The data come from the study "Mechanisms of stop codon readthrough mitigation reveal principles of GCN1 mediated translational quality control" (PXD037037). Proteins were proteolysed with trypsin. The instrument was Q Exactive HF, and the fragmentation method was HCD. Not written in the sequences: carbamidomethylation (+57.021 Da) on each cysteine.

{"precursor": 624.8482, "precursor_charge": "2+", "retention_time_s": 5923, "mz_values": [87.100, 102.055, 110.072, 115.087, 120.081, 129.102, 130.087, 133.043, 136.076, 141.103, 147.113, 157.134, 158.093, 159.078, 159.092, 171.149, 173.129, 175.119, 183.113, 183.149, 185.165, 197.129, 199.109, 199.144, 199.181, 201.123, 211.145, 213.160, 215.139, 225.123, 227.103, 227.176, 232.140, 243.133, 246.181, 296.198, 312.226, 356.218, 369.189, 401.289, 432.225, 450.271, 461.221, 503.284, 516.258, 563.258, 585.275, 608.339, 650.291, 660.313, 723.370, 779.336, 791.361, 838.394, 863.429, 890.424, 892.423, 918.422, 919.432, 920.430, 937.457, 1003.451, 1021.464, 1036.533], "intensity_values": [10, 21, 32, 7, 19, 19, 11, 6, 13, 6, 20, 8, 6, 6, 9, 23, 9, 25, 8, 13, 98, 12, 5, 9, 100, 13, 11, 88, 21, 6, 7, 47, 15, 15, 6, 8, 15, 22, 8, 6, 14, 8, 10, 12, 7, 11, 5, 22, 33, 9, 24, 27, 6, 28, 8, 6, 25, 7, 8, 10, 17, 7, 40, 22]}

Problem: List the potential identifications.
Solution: VIVVDN[Deamidated]GTGFVK
Assignment confidence: very high
Competing matches: none

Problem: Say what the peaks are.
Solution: 147.113 = y1; 246.181 = y2; 450.271 = y4; 608.339 = y6; 723.370 = y7; 838.394 = y8; 937.457 = y9; 1036.533 = y10; 213.160 = b2; 312.226 = b3; 129.102 = y1-H2O; 130.087 = y1-NH3; 920.430 = y9-NH3; 185.165 = a2; 120.081 = F immonium